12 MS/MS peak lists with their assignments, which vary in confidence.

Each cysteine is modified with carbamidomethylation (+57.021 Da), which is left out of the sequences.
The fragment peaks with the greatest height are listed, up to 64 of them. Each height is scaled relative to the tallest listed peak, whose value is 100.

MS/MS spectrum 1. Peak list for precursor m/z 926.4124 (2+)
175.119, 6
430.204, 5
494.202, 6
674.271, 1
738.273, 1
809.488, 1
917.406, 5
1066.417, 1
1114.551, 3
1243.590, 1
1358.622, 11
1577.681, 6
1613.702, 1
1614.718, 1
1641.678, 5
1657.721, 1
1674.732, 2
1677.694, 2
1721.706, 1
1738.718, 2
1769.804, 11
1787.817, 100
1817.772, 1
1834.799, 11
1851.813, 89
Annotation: y1 at 175.119 | y4 at 494.202 | y6 at 738.273 | y9 at 1066.417 | y14 at 1641.678 | y15 at 1738.718 | b10 at 1114.551 | b11 at 1243.590 | b12 at 1358.622 | b15 at 1677.694 | y4-64 at 430.204 | y6-64 at 674.271 | y14-64 at 1577.681 | y15-64 at 1674.732 | y15-17 at 1721.706 | b15-64 at 1613.702 | parent-18^2 at 917.406 | parent at 1851.813 | b15-64 isotope at 1614.718
Top hit: IPGFELEGRDEDGM(+15.99)DR
Probability correct: 0.90
Not ruled out: -
Calculated mass: 1850.8105 Da
Mass error: -0.1 ppm
Explained intensity: 55%
Protein's organism: Candidatus Nitrosocaldus

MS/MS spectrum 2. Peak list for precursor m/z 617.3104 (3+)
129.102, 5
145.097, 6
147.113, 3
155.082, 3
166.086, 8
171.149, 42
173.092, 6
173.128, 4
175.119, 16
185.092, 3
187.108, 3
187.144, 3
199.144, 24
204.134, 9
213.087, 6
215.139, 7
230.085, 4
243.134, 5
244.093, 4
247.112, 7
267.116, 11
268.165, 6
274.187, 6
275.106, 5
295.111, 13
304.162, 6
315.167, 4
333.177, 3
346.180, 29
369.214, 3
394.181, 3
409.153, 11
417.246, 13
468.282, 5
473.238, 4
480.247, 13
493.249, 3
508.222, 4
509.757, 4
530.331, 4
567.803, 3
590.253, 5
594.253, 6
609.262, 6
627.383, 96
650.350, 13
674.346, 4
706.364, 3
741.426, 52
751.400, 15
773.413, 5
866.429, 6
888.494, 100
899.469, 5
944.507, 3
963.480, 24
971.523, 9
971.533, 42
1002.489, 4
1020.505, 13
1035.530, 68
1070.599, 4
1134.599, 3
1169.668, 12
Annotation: y1 at 147.113 | y2 at 204.134 | y3 at 333.177 | y4 at 480.247 | y6 at 650.350 | y7 at 751.400 | y8 at 866.429 | y9 at 963.480 | y10 at 1020.505 | b2 at 173.092 | y1-18 at 129.102 | y2-17 at 187.108 | y3-18 at 315.167 | y9-18^2 at 473.238 | y10-18 at 1002.489 | b2-18 at 155.082 | b3-18 at 268.165 | b4-18 at 369.214 | b5-18 at 468.282 | a2 at 145.097
Top hit: ATLTVNETGPDTGIFEGK
Probability correct: 0.99
Not ruled out: -
Calculated mass: 1848.9105 Da
Mass error: -0.6 ppm
Explained intensity: 18%
Protein's organism: Candidatus Nitrosocaldus

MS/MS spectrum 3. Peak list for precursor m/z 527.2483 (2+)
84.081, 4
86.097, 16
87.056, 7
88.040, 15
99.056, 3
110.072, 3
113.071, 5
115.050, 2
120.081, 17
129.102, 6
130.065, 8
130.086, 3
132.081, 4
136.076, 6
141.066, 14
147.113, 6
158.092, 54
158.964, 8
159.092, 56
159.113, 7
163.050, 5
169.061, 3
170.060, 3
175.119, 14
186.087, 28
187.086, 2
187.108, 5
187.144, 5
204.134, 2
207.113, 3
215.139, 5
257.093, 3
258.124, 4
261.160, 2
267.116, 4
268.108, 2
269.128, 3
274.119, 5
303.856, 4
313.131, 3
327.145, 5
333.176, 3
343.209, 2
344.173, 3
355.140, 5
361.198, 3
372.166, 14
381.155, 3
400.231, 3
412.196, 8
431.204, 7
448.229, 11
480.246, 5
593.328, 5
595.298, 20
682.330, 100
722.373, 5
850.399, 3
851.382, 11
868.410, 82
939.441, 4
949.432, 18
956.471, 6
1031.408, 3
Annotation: y1 at 175.119 | y2 at 361.198 | y3 at 448.229 | y4 at 595.298 | y5 at 682.330 | y6 at 868.410 | y7 at 939.441 | b2 at 186.087 | b3 at 372.166 | y3-17 at 431.204 | y6-18 at 850.399 | y6-17 at 851.382 | b2-17 at 169.061 | b3-17 at 355.140 | a1 at 87.056 | a2 at 158.092 | a3 at 344.173 | int. AW at 258.124 | int. WS at 274.119 | imm(F) at 120.081 | imm(W) at 159.092
Top hit: NAWSFSWR
Probability correct: 0.99
Not ruled out: -
Calculated mass: 1052.4828 Da
Mass error: -0.7 ppm
Explained intensity: 67%
Protein's organism: Candidatus Nitrosocaldus

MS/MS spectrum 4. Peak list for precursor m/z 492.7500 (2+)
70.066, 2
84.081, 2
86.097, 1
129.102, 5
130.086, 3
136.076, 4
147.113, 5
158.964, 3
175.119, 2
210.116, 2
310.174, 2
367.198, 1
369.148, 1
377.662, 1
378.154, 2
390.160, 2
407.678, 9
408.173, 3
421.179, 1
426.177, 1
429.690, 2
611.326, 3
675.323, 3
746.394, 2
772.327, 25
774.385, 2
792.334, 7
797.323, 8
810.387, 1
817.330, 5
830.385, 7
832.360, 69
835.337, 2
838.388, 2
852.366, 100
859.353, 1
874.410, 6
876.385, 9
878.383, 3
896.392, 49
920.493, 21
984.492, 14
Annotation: y1 at 147.113 | y2 at 310.174 | y3 at 367.198 | b6 at 675.323 | b7 at 838.388 | y1-18 at 129.102 | y1-17 at 130.086 | y7-18 at 810.387 | b6-64 at 611.326 | b7-64 at 774.385 | parent at 984.492 | imm(K-17) at 84.081 | imm(L/I) at 86.097 | imm(Y) at 136.076
Top hit: RM(+15.99)NSLGYK
Probability correct: 0.90
Not ruled out: -
Calculated mass: 983.4859 Da
Mass error: -0.4 ppm
Explained intensity: 12%
Protein's organism: Candidatus Nitrosocaldus

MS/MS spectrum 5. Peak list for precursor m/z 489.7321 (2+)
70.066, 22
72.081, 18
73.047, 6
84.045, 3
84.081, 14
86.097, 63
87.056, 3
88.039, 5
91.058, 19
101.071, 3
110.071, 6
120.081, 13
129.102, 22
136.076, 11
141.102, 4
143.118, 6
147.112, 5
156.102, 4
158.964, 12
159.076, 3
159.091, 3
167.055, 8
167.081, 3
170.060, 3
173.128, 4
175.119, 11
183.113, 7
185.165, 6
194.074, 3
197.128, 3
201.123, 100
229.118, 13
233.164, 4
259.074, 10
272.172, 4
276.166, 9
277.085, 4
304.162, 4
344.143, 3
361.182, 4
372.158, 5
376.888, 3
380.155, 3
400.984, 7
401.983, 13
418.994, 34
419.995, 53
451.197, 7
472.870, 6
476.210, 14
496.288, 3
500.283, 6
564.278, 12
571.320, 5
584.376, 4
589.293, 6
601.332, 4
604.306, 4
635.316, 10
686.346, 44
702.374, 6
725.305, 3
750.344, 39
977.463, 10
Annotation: y1 at 175.119 | y2 at 304.162 | y3 at 451.197 | y4 at 564.278 | y5 at 635.316 | y6 at 750.344 | b2 at 229.118 | b3 at 344.143 | y4-64 at 500.283 | y5-64 at 571.320 | y6-64 at 686.346 | a1 at 88.039 | a2 at 201.123 | imm(E-18) at 84.045 | imm(L/I) at 86.097
Top hit: DIDALM(+15.99)ER
Probability correct: 0.99
Not ruled out: -
Calculated mass: 977.4488 Da
Mass error: +0.9 ppm
Explained intensity: 43%
Protein's organism: Candidatus Nitrosocaldus

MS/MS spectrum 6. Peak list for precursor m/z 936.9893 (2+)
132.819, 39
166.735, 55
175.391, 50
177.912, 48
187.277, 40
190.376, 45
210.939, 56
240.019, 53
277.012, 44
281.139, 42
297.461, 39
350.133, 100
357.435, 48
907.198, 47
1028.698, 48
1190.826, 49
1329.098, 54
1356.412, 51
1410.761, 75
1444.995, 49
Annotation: y14 at 1410.761 | b3 at 350.133
Top hit: AYDLPIGSPVGISIDEAR
Probability correct: 0.60
Not ruled out: -

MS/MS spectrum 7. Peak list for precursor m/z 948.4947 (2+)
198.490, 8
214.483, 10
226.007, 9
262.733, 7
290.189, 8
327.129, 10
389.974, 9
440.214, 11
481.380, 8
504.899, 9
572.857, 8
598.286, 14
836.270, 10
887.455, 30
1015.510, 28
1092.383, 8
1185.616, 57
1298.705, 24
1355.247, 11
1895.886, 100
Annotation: y9 at 887.455 | y10 at 1015.510 | y12 at 1185.616 | y13 at 1298.705 | b6 at 598.286 | int. PDN at 327.129 | int. PDNI at 440.214
Top hit: ASPDNIIGIQPGLETGSAR
Probability correct: 0.60
Not ruled out: -

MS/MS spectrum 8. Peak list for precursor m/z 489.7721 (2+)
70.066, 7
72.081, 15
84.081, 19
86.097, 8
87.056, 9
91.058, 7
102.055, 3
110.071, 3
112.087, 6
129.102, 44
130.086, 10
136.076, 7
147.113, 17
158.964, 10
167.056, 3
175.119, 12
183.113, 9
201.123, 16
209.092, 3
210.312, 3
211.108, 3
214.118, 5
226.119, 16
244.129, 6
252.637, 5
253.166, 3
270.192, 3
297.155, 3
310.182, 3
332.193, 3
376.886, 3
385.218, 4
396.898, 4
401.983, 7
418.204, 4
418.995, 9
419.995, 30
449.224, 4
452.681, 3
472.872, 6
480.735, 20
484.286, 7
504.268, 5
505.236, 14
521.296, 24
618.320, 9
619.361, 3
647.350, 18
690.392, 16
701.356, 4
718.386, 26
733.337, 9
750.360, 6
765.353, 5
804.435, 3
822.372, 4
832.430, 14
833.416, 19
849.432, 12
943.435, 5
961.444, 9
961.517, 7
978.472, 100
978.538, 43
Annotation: y1 at 147.113 | y3 at 332.193 | b2 at 270.192 | b3 at 385.218 | b4 at 484.286 | b5 at 647.350 | b6 at 718.386 | b7 at 832.430 | y1-18 at 129.102 | y1-17 at 130.086 | y2-17 at 244.129 | b2-17 at 253.166 | b6-17 at 701.356 | a6 at 690.392 | a7 at 804.435 | parent at 978.538 | imm(V) at 72.081 | imm(K-17) at 84.081 | imm(L/I) at 86.097 | imm(N) at 87.056 | imm(R-17) at 112.087 | imm(Y) at 136.076
Top hit: IRDVYANK
Probability correct: 0.99
Not ruled out: -
Calculated mass: 977.5294 Da
Mass error: +0.2 ppm
Explained intensity: 40%
Protein's organism: Candidatus Nitrosocaldus

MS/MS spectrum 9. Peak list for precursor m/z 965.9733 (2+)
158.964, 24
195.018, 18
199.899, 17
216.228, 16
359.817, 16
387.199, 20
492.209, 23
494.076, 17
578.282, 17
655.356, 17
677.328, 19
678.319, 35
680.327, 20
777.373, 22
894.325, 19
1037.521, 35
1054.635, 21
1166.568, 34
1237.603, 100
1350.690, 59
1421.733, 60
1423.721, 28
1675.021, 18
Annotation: y3 at 387.199 | y7 at 777.373 | y9 at 1037.521 | y10 at 1166.568 | y11 at 1237.603 | y12 at 1350.690 | y13 at 1421.733 | b5-18 at 492.209
Top hit: TGSTYAIAEFITSTTPDR
Probability correct: 0.90
Not ruled out: -
Calculated mass: 1929.9320 Da
Mass error: +0.0 ppm
Explained intensity: 54%
Protein's organism: Candidatus Nitrosocaldus

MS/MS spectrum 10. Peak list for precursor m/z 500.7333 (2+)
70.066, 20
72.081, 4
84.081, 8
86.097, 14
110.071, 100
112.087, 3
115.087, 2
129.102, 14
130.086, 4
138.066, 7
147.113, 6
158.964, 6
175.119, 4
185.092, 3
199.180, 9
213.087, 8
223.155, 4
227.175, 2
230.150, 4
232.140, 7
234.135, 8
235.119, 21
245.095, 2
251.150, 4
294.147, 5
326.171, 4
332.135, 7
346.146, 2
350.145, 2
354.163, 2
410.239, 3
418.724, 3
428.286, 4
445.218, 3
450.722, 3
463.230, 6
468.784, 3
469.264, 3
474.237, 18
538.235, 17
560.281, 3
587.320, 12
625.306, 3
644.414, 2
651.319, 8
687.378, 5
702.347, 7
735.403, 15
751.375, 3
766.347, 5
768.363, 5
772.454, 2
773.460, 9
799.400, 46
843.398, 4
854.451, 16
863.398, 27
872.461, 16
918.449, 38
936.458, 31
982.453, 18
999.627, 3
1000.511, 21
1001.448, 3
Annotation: y1 at 147.113 | y2 at 294.147 | y4 at 538.235 | y5 at 651.319 | y6 at 766.347 | y7 at 863.398 | b2 at 235.119 | b3 at 350.145 | b4 at 463.230 | b5 at 560.281 | b6^2 at 354.163 | y1-18 at 129.102 | y1-17 at 130.086 | y2-64 at 230.150 | y4-64 at 474.237 | y5-64 at 587.320 | y6-64 at 702.347 | y7-64 at 799.400 | b3-18 at 332.135 | b4-18 at 445.218 | int. PDL at 326.171 | imm(P) at 70.066 | imm(K-17) at 84.081 | imm(L/I) at 86.097 | imm(H) at 110.071
Top hit: HPDLPM(+15.99)M(+15.99)K
Probability correct: 0.99
Not ruled out: -
Calculated mass: 999.4518 Da
Mass error: +0.3 ppm
Explained intensity: 56%
Protein's organism: Candidatus Nitrosocaldus

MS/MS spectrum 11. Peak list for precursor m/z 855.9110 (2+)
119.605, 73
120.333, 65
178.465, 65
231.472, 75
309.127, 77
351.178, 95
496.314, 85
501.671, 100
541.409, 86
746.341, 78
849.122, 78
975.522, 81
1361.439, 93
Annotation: y8 at 975.522
Top hit: FMNLDDPLYANELR
Probability correct: 0.60
Not ruled out: -

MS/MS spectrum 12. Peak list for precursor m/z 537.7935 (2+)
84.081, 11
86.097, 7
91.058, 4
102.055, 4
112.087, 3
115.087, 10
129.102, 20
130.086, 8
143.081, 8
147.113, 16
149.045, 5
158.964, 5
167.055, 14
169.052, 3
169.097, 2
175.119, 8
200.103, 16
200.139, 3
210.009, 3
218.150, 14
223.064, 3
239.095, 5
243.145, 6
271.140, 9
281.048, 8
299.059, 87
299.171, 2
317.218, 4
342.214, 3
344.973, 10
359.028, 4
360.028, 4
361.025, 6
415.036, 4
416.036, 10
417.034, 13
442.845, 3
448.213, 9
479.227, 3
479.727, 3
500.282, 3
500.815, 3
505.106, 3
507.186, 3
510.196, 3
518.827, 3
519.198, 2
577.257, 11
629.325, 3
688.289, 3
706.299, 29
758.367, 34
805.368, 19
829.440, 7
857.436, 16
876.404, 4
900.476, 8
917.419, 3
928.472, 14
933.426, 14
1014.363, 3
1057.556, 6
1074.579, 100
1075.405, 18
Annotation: y1 at 147.113 | y2 at 218.150 | y3 at 317.218 | b4 at 500.282 | b5 at 629.325 | b6 at 758.367 | b7 at 857.436 | b8 at 928.472 | y1-18 at 129.102 | y1-17 at 130.086 | y2-18 at 200.139 | a7 at 829.440 | a8 at 900.476 | parent at 1074.579 | imm(K-17) at 84.081 | imm(L/I) at 86.097 | imm(E) at 102.055 | imm(R-17) at 112.087
Top hit: RLTEEEVAK
Probability correct: 0.99
Not ruled out: -
Calculated mass: 1073.5717 Da
Mass error: +0.7 ppm
Explained intensity: 41%
Protein's organism: Candidatus Nitrosocaldus

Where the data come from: The sample material stems from Candidatus Nitrosocaldus cavascurensis. Protein digestion was performed with trypsin. Note that the instrument was Q Exactive HF. Processing: isotope clusters collapsed and converted to charge 1; other peaks left as measured.